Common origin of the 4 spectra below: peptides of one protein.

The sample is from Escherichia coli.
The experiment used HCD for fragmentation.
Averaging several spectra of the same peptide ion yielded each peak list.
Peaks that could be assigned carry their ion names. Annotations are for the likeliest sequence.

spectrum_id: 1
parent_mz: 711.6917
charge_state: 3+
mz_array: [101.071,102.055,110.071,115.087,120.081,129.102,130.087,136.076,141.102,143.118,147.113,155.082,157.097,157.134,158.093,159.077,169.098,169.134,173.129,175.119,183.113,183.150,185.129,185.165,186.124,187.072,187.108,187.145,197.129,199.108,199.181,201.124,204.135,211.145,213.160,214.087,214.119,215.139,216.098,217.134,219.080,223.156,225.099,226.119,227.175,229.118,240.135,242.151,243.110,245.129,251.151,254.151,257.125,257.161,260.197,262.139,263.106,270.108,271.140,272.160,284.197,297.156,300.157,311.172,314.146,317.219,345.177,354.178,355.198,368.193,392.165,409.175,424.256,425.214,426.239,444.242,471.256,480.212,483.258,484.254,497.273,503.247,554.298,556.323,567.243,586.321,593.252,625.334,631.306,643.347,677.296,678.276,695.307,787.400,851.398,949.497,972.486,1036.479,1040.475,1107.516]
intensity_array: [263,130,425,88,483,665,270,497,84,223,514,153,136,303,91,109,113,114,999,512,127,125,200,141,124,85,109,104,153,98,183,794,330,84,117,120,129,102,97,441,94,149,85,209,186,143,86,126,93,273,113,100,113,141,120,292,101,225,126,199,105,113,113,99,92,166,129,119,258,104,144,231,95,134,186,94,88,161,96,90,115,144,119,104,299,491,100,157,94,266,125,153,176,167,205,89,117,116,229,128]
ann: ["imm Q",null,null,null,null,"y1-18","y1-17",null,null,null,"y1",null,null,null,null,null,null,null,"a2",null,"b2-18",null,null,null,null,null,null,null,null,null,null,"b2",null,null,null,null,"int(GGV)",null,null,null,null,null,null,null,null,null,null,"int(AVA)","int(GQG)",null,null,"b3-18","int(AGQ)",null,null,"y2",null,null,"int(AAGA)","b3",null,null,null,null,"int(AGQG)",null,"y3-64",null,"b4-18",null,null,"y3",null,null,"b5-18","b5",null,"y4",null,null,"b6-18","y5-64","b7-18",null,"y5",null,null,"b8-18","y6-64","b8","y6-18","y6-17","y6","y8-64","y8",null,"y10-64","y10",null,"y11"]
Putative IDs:
- SLATAAGAVAGGVAGQGVQSAM(ox)N(deam)K	99%

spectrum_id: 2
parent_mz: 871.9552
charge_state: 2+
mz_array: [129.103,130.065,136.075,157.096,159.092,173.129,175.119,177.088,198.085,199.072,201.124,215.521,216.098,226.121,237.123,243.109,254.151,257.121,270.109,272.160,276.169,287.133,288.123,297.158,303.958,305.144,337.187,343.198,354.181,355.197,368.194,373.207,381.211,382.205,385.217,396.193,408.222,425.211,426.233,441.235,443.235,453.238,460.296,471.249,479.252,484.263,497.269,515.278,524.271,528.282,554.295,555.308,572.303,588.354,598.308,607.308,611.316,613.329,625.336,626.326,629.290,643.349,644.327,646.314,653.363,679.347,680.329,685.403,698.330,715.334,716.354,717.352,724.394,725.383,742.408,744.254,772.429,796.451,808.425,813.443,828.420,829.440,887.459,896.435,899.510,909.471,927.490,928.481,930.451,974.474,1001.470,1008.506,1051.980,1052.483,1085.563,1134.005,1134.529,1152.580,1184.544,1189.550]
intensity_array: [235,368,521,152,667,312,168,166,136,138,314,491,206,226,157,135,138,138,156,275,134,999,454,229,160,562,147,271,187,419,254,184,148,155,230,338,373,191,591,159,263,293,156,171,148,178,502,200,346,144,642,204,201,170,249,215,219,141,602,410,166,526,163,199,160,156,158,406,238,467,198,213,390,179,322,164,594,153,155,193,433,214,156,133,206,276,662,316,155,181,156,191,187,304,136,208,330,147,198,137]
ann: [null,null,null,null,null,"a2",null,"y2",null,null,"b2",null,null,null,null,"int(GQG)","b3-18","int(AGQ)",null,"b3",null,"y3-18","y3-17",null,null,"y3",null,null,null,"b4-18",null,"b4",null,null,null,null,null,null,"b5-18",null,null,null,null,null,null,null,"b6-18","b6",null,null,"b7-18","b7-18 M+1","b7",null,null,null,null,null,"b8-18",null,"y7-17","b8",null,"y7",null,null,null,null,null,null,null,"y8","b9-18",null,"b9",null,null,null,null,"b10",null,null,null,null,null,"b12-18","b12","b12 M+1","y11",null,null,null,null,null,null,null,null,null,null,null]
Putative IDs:
- SLATAAGAVAGGVAGQGVQSA	99%

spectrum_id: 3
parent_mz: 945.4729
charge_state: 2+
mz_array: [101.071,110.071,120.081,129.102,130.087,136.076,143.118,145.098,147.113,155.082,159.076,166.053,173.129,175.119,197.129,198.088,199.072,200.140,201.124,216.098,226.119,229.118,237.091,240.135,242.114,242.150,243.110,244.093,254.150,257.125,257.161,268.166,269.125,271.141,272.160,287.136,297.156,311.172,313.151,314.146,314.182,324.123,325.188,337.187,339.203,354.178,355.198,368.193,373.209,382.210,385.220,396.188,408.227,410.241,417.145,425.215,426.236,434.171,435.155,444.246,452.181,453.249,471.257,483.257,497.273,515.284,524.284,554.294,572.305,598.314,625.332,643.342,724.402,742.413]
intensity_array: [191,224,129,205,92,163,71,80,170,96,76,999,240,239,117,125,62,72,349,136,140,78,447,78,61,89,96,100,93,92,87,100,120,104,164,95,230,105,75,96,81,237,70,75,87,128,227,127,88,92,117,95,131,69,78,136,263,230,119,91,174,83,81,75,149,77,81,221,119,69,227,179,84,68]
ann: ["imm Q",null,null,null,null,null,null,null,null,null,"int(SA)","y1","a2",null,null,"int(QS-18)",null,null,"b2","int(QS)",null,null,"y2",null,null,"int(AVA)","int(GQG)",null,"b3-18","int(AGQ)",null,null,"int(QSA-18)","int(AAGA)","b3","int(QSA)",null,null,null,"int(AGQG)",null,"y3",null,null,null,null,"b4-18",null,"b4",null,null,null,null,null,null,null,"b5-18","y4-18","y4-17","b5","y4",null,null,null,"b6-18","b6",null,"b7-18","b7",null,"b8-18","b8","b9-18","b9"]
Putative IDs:
- SLATAAGAVAGGVAGQGVQSAM(ox)	99%

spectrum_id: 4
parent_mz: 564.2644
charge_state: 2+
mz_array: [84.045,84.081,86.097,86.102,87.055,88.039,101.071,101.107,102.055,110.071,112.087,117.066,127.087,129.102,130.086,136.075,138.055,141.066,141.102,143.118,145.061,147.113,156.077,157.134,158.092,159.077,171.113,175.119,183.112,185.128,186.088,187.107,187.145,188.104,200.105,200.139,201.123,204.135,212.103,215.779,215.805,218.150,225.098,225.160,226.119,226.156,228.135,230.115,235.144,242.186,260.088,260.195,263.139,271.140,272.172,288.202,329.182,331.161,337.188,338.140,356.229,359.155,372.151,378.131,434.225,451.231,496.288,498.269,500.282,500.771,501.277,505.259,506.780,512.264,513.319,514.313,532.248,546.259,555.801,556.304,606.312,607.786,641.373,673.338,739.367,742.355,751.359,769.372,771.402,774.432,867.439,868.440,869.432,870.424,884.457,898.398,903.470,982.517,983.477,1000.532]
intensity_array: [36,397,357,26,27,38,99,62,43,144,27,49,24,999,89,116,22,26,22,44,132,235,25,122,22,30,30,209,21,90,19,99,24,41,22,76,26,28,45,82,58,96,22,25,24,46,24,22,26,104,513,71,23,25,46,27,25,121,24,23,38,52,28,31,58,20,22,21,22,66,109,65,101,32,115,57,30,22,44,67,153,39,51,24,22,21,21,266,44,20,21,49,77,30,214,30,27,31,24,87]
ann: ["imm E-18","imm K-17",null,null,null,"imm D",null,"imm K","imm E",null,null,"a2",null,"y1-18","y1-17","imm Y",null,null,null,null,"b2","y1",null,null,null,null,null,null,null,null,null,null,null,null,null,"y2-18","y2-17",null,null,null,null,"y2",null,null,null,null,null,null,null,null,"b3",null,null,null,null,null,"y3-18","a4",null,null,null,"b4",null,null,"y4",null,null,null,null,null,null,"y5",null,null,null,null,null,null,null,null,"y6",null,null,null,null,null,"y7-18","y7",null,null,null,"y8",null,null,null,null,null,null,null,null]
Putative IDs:
- SGDVYTASEAK	99%

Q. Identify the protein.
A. Outer membrane lipoprotein SlyB (slyB, P0A905).

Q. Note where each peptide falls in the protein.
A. SGDVYTASEAK (25-35), SLATAAGAVAGGVAGQGVQSA (85-105), SLATAAGAVAGGVAGQGVQSAM (85-106), SLATAAGAVAGGVAGQGVQSAMNK (85-108).

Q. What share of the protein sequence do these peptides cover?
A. Residue count: 35 covered of 155 total (23%).